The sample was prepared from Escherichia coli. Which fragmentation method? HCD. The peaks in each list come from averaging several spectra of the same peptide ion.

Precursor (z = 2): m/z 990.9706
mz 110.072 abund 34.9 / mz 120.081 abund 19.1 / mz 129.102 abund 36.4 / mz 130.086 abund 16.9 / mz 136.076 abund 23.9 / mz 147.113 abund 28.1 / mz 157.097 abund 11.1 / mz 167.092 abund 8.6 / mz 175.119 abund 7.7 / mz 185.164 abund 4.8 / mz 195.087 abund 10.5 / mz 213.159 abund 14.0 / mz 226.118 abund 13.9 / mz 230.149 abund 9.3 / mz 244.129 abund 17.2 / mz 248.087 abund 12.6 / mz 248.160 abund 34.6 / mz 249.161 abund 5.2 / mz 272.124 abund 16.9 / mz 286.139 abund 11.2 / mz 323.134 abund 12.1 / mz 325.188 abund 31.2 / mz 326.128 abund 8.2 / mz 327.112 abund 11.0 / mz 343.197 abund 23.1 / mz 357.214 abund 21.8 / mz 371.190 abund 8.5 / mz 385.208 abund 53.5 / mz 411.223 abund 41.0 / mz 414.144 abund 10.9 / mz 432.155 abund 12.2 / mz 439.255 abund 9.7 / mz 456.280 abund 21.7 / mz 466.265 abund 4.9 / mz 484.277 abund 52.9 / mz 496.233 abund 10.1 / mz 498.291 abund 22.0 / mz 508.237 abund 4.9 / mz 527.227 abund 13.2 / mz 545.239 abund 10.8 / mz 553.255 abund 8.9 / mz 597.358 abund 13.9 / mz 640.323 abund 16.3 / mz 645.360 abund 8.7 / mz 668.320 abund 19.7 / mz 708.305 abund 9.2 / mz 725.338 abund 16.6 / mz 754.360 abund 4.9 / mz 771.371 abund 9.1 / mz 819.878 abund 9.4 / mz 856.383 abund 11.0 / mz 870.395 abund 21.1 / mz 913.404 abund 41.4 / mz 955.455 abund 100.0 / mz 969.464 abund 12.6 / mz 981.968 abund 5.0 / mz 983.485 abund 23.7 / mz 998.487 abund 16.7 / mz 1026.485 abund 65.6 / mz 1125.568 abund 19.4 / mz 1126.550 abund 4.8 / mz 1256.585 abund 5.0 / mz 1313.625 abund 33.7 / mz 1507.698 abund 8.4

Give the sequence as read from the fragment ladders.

The neutral mass calculated from the precursor m/z 990.9706 and charge 2+ is 1979.927 Da.

y ladder, read from the C-terminal end, beginning with water plus a proton (19.018):
y1 147.113: +128.095 = K
y2 248.160: +101.047 = T
y3 411.223: +163.063 = Y
y ion 771.371: +360.148 = an unassigned stretch
y ion 955.455: +184.084 = tentatively P + S, order unknown
y ion 1125.568: +170.113 = tentatively A + V, or G + L/I, order unknown
y ion 1313.625: +188.057 = tentatively G + M, order unknown
y ion 1507.698: +194.073 = tentatively G + H, order unknown
Subtract the last y ion from the whole peptide (MH+): 473.24 = an unassigned stretch

Start at 1.007 (a proton) and follow the b series from the N-terminus:
b ion 157.097: +156.090 = tentatively R, or G + V, order unknown
b ion 244.129: +87.032 = S
b ion 343.197: +99.068 = V
b ion 668.320: +325.123 = an unassigned stretch
b ion 725.338: +57.018 = G
b ion 856.383: +131.045 = M
b ion 913.404: +57.021 = G
b ion 1026.485: +113.081 = L/I

b 343.197 plus y 1507.698 differs from the neutral mass plus two protons by 131.05 = M

What the steps support is [gap 156.090]SVM[gap 194.073]GMGL[gap 184.084][gap 360.148]YTK; they leave the rest open. Any L could be I.

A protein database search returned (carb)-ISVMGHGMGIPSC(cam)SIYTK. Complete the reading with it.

- (carb)-I: calculated 156.090, observed 156.090
- GH: calculated 194.080, observed 194.073
- PS: calculated 184.085, observed 184.084
- C(cam)SI: calculated 360.147, observed 360.148
Peptide mass: 1979.927 Da (calculated).

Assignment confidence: very high
Assignments:
955.455: y8
1026.485: b10
913.404: b9
411.223: y3
129.102: a1
110.072: immonium H
248.160: y2
1313.625: y12
325.188: b3-H2O
147.113: y1
136.076: immonium Y
343.197: b3
668.320: b6
1125.568: y10
244.129: b2
130.086: y1-NH3
998.487: a10
725.338: b7
640.323: a6
226.118: b2-H2O
432.155: int(PSC(cam)S)
157.097: b1
856.383: b8
545.239: int(PSC(cam)SI)
195.087: int(GH)
819.878: y15^2
230.149: y2-H2O
708.305: int(PSC(cam)SIY)
771.371: y6
167.092: int(GH-CO)
1507.698: y14
326.128: int(MGH)
249.161: y2 13C
981.968: precursor-H2O^2
754.360: y14^2